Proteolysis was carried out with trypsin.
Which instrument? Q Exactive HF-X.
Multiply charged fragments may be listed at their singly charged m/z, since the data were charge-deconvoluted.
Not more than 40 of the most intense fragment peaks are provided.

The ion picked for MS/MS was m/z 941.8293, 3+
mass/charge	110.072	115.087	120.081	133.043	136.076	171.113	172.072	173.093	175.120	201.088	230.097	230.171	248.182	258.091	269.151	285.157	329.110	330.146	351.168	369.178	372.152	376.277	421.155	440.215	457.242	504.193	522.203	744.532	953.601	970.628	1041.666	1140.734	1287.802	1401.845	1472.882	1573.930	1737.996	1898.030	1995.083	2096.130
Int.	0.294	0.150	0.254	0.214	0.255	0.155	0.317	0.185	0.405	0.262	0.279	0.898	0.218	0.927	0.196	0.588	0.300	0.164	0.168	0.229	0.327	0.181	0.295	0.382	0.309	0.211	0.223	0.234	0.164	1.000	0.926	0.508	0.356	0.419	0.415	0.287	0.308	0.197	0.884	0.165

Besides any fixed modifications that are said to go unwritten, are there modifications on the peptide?
Yes, it is modified: carbamidomethylation on C10 and a TMT 6/10/11-plex tag on K22.

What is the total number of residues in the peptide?
Number of residues: 23.

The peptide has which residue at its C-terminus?
Residue: arginine (R).

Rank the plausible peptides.
AENGLLMTPC[+57.0215]YTANFVAPEVLK[+229.1629]R (confidence 99%)

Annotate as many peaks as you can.
y1: 175.120
y4: 744.532
y6: 970.628
y7: 1041.666
y8: 1140.734
y9: 1287.802
y10: 1401.845
y11: 1472.882
y12: 1573.930
b2: 201.088
b4: 372.152
y6-NH3: 953.601
a2: 173.093
internal-GL: 171.113
internal-NG: 172.072
internal-PC[+57.0215]-CO: 230.097
internal-PC[+57.0215]: 258.091
internal-NGL: 285.157
internal-PC[+57.0215]Y: 421.155
internal-TPC[+57.0215]Y: 522.203
immonium F: 120.081
immonium C(cam): 133.043
immonium Y: 136.076
intact tag: 230.171

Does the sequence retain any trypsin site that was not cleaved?
Missed cleavages: 1; C-terminal to K22.

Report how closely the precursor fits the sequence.
A theoretical m/z of 941.8293 puts the error at 0.0 ppm.